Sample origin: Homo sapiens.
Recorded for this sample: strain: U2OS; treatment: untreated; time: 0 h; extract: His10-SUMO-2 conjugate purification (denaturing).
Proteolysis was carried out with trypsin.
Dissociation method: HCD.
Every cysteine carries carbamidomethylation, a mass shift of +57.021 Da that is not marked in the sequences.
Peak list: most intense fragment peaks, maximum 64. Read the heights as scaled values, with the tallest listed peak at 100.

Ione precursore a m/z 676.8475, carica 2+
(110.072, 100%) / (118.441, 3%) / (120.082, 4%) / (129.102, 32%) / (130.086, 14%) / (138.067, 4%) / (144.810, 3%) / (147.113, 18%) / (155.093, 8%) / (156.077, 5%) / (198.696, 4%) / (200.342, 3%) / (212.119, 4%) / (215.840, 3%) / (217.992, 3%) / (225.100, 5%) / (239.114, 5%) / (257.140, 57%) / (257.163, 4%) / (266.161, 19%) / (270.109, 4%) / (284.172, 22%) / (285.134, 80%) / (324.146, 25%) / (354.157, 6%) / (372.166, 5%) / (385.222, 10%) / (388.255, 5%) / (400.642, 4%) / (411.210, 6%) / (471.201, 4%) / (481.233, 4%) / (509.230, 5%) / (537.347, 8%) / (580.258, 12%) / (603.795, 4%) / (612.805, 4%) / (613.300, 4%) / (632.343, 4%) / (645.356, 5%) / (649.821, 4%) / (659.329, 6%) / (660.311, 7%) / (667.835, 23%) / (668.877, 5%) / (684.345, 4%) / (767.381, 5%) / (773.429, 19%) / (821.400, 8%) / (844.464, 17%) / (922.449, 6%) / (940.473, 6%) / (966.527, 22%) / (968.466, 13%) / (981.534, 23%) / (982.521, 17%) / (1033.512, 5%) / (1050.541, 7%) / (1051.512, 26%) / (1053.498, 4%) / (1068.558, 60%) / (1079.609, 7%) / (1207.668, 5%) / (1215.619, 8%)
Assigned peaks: 110.07 [imm H]; 120.08 [imm F]; 129.10 [y1-18]; 130.09 [y1-17]; 147.11 [y1]; 225.10 [internal SH]; 239.11 [internal TH]; 257.14 [a2]; 266.16 [y2-18]; 284.17 [y2]; 285.13 [b2]; 354.16 [b3-18]; 372.17 [b3]; 385.22 [y3]; 411.21 [b8^2+]; 481.23 [a4]; 509.23 [b4]; 580.26 [b5]; 603.80 [b11^2+]; 667.84 [prec-18^2+]; 773.43 [y7]; 821.40 [b8]; 844.46 [y8]; 940.47 [a9]; 968.47 [b9]; 981.53 [y9]; 1050.54 [y10-18]; 1051.51 [b10-18]; 1068.56 [y10]; 1215.62 [y11]
Suggested sequence: HFSHAGALFTHK
Confidence: 0.99
Other candidates: none in contention
Modifications: none
Monoisotopic mass: 1351.6786 Da
Precursor mass error: +1.4 ppm
Bond coverage: 9 of 11
Stretches of unproven order: G6-L8